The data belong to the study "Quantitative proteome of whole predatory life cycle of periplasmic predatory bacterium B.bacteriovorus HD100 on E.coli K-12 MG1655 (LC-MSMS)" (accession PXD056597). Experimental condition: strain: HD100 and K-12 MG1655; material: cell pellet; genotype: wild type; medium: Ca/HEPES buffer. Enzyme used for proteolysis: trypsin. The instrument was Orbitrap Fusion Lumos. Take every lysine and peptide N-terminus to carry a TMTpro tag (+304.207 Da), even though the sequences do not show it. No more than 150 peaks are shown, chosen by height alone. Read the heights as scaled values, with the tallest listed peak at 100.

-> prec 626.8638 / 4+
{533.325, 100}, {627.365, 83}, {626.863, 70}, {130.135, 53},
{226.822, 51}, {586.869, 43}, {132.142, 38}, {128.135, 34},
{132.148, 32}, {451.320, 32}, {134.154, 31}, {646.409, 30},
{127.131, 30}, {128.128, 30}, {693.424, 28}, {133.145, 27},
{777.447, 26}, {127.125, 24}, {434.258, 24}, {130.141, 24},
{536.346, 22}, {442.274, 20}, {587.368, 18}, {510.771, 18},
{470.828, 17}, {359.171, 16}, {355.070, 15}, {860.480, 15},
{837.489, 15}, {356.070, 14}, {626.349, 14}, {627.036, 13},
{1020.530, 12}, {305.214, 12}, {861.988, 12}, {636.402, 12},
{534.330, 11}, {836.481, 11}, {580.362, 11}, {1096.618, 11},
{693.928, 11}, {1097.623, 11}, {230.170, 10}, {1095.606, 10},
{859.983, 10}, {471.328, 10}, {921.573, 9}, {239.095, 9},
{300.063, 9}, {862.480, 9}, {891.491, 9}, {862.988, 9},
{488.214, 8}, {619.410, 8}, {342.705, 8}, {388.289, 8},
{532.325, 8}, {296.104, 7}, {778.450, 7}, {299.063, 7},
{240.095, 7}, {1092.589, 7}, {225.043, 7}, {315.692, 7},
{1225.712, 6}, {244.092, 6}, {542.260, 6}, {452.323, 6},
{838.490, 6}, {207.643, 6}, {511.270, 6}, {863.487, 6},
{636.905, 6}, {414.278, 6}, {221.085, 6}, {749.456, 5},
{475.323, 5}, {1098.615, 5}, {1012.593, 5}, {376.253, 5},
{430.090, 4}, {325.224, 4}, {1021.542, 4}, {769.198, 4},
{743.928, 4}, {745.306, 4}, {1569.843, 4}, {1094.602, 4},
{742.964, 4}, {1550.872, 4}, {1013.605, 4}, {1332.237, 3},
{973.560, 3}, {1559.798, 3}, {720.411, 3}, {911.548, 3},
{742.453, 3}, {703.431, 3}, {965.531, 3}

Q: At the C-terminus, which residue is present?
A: That is lysine (K).

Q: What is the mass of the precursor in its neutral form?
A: Result 2503.426 Da; calc: (m/z − 1.00728) × 4.

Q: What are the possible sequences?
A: EVPFNEVNVTMGKK
Certainty: 0.99
Other candidates: none close

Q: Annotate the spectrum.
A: {"127.125": "reporter ion", "127.131": "reporter ion", "128.128": "reporter ion", "128.135": "reporter ion", "130.135": "reporter ion", "130.141": "reporter ion", "132.142": "reporter ion", "132.148": "reporter ion", "133.145": "reporter ion", "134.154": "reporter ion", "244.092": "internal NE", "305.214": "tag ion", "359.171": "internal PFN", "434.258": "b1", "451.320": "y1", "452.323": "y1 isotope", "470.828": "y3(2+)", "471.328": "y3(2+) isotope", "488.214": "internal PFNE", "533.325": "b2", "534.330": "b2 isotope", "536.346": "y4(2+)", "586.869": "y5(2+)", "587.368": "y5(2+) isotope", "626.863": "precursor(4+)", "636.402": "y6(2+)", "636.905": "y6(2+) isotope", "693.424": "y7(2+)", "693.928": "y7(2+) isotope", "742.964": "y8(2+)", "749.456": "a4", "777.447": "b4", "778.450": "b4 isotope", "891.491": "b5", "1020.530": "b6", "1021.542": "b6 isotope"}

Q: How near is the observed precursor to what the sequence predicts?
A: m/z (calc) = 626.8645; error = -1.2 ppm.

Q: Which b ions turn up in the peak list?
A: b1, b2, b4, b5 and b6.

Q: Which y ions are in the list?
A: y1, y3, y4, y5, y6, y7 and y8.

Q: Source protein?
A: DNA-directed RNA polymerase subunit beta' (rpoC, Q6MJ10), residues 573 to 586.